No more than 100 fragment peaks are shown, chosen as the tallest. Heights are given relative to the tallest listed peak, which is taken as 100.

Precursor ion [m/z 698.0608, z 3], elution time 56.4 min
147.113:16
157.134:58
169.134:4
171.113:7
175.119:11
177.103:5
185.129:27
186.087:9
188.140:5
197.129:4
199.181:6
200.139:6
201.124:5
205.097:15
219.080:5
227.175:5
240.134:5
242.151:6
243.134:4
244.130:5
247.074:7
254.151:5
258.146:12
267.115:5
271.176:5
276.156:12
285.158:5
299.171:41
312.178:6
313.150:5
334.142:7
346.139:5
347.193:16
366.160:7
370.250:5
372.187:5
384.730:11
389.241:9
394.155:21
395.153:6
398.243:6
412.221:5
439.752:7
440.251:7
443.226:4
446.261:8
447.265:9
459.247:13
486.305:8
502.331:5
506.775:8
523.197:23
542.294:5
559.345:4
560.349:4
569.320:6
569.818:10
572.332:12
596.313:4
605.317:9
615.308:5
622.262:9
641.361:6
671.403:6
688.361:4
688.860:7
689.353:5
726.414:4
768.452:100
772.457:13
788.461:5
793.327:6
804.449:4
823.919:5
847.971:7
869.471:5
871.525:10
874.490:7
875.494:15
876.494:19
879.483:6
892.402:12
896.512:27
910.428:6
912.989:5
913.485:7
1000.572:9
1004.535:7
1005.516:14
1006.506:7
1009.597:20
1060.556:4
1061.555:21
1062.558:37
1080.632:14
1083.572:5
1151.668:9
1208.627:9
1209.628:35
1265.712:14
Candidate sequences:
  LGQVSGVSVNAALQPVIFHR | confident, 99%
PTMs: none
Chemical formula: C94H154N28O26
Calculated mass: 2091.1589 Da
Precursor mass error: +0.8 ppm
Intensity explained: 34%
Bonds covered: 17 of 19
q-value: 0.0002
What each peak is: 175.119 = y1+ +R | 312.178 = y2+ +H | 459.247 = y3+ +F | 572.332 = y4+ +I | 671.403 = y5+ +V | 768.452 = y6+ +P | 384.730 = y6++ | 896.512 = y7+ +Q | 1009.597 = y8+ +L | 1080.632 = y9+ +A | 1151.668 = y10+ +A | 1265.712 = y11+ +N | 726.414 = y13++ +SV | 804.449 = y15++ +GV | 847.971 = y16++ +S | 171.113 = b2+ +LG | 299.171 = b3+ +Q | 398.243 = b4+ +V | 542.294 = b6+ +SG | 641.361 = b7+ +V | 1083.572 = b12+ | 879.483 = y7-NH3+ | 440.251 = y7-NH3++ | 271.176 = a3+ | 244.130 = internal-VSG | 285.158 = internal-GQV | 372.187 = internal-GQVS

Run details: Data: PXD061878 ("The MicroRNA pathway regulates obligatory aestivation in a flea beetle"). The biological source of the sample is Psylliodes chrysocephalus. Conditions of this sample: material: whole body, adult females (pool of 4). The proteins underwent trypsin digestion. How were the spectra acquired? On Q Exactive, using HCD.